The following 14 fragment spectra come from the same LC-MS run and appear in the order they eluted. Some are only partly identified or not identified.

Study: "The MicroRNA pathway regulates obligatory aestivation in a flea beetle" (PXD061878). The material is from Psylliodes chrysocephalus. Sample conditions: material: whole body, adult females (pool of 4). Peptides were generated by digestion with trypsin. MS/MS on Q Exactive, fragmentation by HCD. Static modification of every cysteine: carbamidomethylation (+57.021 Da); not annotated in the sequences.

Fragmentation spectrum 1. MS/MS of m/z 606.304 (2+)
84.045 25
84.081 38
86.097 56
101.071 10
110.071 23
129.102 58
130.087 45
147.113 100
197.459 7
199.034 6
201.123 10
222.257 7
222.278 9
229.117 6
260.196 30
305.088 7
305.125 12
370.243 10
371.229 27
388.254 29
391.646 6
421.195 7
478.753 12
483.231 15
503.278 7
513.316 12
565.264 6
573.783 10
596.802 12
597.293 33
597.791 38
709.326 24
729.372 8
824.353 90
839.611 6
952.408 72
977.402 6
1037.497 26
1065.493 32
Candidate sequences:
1) (pyro)-QTNRPEDQIK, 90%
Intensity explained: 82%
Cleavages seen: 5 of 9
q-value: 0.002
Peak identities:
84.045: a1
84.081: Imm-K-NH3
86.097: Imm-L/I
101.071: Imm-Q
129.102: y1-H2O
130.087: y1-NH3
147.113: y1
260.196: y2
370.243: y3-H2O
371.229: y3-NH3
388.254: y3
483.231: b4
503.278: y4
597.293: precursor-H2O 2+
597.791: precursor-NH3 2+
709.326: b6
729.372: y6
824.353: b7
952.408: b8
1037.497: a9
1065.493: b9

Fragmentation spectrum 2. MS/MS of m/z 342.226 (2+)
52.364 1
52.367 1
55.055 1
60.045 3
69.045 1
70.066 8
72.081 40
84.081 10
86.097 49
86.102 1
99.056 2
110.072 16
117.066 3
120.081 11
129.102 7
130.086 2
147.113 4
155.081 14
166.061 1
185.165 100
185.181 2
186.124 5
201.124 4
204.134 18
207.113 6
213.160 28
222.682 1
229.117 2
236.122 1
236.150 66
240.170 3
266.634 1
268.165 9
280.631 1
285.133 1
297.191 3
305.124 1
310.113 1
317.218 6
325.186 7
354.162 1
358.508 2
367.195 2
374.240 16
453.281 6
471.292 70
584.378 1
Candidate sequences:
1) VLPGLGK, 95%
Intensity explained: 85%
Cleavages seen: 6 of 6
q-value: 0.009
Peak identities:
70.066: Imm-P
72.081: Imm-V
84.081: Imm-K-NH3
86.097: Imm-L/I
129.102: y1-H2O
130.086: y1-NH3
147.113: y1
155.081: internal-PG
185.165: a2
186.124: y2-H2O
204.134: y2
213.160: b2
236.150: y5 2+
268.165: internal-LPG
317.218: y3
325.186: internal-PGLG
374.240: y4
471.292: y5
584.378: y6

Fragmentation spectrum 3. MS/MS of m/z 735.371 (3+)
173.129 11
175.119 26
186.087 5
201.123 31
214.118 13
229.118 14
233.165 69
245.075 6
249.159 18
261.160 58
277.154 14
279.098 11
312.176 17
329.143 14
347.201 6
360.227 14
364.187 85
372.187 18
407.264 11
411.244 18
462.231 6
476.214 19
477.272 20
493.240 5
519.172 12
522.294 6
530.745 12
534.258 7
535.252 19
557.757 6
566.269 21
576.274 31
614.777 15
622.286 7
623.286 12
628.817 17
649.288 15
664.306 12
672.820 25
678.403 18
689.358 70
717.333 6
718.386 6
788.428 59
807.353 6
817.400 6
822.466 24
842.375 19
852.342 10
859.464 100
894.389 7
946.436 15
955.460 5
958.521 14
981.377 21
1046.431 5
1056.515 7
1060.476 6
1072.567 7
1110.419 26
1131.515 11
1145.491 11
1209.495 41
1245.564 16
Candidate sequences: no peptide assigned

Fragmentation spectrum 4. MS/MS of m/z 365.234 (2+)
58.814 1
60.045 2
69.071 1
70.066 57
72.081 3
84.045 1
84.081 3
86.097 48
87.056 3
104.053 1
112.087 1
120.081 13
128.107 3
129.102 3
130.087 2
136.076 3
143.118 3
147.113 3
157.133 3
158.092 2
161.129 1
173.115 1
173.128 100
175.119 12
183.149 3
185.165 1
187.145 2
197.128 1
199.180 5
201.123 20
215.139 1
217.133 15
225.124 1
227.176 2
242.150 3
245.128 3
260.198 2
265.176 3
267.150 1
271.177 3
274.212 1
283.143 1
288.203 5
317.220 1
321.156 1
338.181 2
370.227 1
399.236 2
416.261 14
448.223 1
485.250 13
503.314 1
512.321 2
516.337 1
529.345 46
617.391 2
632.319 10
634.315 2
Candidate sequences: not identified

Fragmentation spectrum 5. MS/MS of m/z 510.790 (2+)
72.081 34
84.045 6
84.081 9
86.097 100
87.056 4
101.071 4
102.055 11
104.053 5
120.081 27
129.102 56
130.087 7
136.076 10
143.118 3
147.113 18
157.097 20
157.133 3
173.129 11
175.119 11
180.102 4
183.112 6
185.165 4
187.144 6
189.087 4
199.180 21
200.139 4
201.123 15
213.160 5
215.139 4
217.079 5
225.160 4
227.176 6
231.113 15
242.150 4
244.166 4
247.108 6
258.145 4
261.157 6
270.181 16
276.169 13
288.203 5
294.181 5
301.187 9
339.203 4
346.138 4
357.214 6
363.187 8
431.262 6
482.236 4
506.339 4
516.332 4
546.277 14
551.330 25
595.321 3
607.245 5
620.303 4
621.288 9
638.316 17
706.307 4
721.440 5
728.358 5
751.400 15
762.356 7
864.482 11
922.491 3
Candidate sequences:
1) GVLIQFSEK, 80%
Peak identities:
72.081: Imm-V
84.045: Imm-E-H2O
84.081: Imm-K-NH3
86.097: Imm-L/I
101.071: Imm-Q
102.055: Imm-E
120.081: Imm-F
129.102: a2
130.087: y1-NH3
147.113: y1
157.097: b2
185.165: internal-VL-CO
199.180: internal-LI-CO
213.160: internal-VL
227.176: internal-LI
242.150: internal-IQ
258.145: y2-H2O
270.181: b3
363.187: y3
620.303: y5-H2O
621.288: y5-NH3
638.316: y5
751.400: y6
864.482: y7

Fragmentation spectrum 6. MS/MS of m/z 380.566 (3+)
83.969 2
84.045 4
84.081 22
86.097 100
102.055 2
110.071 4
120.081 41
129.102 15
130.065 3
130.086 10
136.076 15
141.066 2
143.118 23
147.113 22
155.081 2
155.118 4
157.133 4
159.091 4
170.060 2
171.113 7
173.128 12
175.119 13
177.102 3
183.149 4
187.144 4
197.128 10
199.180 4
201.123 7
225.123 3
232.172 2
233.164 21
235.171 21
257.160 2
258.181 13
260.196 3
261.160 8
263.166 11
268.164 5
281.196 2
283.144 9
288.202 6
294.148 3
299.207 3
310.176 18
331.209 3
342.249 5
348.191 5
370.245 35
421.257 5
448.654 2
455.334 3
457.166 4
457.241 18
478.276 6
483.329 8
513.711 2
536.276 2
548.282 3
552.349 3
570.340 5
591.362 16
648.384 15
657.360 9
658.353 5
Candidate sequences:
1) KGIAISLFYK, 95%
Intensity explained: 67%
Cleavages seen: 6 of 9
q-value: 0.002
Peak identities:
84.081: Imm-K-NH3
86.097: Imm-L/I
120.081: Imm-F
129.102: y1-H2O
130.086: y1-NH3
136.076: Imm-Y
143.118: internal-GI-CO
147.113: y1
171.113: internal-GI
173.128: internal-IS-CO
201.123: internal-IS
233.164: b5-H2O 2+
261.160: internal-LF
281.196: b3-H2O
299.207: b3
310.176: y2
342.249: a4
348.191: internal-SLF
370.245: b4
455.334: a5
457.241: y3
483.329: b5
552.349: b6-H2O
570.340: precursor 2+
657.360: y5

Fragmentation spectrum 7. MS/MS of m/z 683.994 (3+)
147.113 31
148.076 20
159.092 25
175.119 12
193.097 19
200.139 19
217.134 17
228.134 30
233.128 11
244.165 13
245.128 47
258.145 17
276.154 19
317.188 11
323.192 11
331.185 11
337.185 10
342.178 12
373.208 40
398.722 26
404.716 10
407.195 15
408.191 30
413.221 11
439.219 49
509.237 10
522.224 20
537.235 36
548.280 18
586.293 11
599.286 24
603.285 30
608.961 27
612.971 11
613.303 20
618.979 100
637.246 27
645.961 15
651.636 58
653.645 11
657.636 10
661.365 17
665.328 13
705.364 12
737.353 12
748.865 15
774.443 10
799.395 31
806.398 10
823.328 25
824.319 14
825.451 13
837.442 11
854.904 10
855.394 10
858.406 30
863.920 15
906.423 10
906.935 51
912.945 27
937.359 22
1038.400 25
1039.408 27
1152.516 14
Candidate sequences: not identified

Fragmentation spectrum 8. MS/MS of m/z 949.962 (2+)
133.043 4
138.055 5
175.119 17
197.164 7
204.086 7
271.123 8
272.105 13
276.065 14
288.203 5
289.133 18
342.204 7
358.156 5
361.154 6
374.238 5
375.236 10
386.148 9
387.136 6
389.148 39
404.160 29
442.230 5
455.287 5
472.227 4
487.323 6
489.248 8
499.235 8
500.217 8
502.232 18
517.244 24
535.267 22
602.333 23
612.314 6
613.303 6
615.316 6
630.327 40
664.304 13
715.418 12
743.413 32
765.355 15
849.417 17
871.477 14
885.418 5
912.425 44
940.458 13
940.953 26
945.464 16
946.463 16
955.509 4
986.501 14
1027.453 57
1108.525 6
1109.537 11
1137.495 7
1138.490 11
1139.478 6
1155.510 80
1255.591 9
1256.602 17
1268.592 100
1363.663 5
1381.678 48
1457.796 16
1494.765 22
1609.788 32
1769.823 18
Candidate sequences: unknown

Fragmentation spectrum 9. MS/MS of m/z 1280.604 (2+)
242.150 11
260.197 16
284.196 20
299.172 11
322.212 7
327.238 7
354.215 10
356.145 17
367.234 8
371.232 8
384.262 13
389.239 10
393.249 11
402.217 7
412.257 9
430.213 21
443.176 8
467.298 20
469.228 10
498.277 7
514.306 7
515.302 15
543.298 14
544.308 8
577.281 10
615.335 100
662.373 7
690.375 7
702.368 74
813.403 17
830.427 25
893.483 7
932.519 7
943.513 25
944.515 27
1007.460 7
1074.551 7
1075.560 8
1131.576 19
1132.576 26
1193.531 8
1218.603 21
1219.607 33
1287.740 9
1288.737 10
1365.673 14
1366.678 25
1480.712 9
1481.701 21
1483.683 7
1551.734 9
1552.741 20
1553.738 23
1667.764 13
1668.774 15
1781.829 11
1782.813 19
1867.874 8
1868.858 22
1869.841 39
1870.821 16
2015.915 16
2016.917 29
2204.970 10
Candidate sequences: unknown

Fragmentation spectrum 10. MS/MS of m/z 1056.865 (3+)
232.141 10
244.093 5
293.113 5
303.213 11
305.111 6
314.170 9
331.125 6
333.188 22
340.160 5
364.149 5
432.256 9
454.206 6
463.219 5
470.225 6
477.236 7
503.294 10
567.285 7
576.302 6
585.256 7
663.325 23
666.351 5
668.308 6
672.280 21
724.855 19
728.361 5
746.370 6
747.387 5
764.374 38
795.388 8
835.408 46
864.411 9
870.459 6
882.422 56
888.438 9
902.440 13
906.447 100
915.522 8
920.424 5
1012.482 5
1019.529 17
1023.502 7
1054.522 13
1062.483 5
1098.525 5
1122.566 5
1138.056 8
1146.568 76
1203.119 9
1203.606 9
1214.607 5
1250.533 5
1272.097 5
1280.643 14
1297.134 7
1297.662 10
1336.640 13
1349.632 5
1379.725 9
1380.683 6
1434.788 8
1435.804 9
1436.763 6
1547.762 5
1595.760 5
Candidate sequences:
1) LAEYVSTLPSPSNMDALVSAVFESLEDKR, 90%
Intensity explained: 33%
Cleavages seen: 13 of 28
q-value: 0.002
Peak identities:
303.213: y2
314.170: b3
364.149: internal-AEY
463.219: internal-AEYV
477.236: b4
576.302: b5
663.325: b6
746.370: b7-H2O
747.387: y6
764.374: b7
1023.502: y8
1054.522: y19 2+
1122.566: y9
1138.056: y21-NH3 2+
1146.568: y21 2+
1203.119: y22 2+
1280.643: y11
1297.134: y24 2+
1379.725: y12

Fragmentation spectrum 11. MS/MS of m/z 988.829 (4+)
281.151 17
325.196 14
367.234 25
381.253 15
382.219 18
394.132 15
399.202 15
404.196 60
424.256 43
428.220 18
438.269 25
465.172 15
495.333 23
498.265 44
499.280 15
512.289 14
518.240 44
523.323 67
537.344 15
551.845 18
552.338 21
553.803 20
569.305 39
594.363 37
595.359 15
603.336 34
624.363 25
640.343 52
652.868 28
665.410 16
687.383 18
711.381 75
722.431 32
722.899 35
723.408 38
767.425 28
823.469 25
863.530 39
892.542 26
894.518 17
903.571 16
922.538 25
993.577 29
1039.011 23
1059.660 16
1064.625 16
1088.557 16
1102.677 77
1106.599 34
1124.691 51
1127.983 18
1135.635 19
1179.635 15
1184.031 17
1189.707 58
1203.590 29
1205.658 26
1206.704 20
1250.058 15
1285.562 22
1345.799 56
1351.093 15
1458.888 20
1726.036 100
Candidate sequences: unidentified

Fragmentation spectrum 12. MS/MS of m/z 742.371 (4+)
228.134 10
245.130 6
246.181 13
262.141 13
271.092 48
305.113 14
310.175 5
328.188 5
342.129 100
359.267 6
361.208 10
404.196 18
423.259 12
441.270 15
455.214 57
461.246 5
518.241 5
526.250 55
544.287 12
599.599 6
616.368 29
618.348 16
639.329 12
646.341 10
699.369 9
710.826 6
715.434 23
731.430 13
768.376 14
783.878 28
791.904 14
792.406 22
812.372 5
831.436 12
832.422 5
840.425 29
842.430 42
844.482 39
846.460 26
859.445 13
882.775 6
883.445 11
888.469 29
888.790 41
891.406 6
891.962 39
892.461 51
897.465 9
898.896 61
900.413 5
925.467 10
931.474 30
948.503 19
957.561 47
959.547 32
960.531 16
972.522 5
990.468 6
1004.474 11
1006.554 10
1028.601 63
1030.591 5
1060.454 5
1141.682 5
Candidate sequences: none found

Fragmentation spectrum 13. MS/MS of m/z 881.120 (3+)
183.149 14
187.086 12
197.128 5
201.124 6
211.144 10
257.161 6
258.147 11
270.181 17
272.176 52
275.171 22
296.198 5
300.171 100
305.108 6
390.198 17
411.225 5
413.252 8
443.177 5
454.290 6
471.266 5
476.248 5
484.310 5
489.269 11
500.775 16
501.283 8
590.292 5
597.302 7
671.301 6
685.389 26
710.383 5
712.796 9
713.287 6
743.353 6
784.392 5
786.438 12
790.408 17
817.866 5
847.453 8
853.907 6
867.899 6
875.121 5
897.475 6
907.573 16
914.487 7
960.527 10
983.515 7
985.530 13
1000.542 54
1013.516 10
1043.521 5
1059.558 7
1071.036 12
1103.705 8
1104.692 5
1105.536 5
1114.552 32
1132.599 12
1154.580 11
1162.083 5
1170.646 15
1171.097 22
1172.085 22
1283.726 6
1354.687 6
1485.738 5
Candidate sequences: not identified

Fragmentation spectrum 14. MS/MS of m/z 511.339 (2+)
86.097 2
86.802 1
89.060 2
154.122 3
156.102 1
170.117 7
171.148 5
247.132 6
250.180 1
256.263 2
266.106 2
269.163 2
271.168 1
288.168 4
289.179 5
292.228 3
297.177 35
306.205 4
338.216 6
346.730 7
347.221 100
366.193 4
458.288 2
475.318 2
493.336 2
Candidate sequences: no confident match